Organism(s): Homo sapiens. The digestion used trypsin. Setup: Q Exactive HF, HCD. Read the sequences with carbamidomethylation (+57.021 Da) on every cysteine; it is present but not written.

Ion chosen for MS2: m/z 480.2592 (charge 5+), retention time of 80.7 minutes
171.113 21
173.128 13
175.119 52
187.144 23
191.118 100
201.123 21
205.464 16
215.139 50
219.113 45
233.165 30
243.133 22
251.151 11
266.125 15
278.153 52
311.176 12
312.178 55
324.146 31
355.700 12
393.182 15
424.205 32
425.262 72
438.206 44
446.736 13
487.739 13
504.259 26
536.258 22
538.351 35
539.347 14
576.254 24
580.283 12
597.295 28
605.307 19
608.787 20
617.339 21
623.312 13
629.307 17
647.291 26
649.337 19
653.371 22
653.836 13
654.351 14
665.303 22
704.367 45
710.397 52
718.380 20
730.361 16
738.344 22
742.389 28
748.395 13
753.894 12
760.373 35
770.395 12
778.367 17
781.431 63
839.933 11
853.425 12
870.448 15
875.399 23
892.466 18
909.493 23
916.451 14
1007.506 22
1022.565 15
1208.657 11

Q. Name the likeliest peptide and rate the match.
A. LEAQHQALVTLWHQLHVDMK - 0.99

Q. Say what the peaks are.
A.
- 278.153: y2+
- 215.139: a2+
- 704.367: y11++
- 760.373: b7-H2O+
- 597.295: y9++
- 742.389: y6+
- 504.259: y8++
- 1007.506: y8+
- 243.133: b2+
- 629.307: y5+
- 393.182: y3+
- 870.448: y7+
- 653.836: y10++
- 753.894: y12++
- 853.425: y7-NH3+

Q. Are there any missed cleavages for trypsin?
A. Zero missed sites.

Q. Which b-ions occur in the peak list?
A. b2.

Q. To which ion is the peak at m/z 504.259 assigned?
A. m/z 504.259, ion y8++, the last 8 residues (HQLHVDMK), charge 2+.

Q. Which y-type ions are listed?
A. y2, y3, y5, y6, y7, y8, y9, y10, y11 and y12.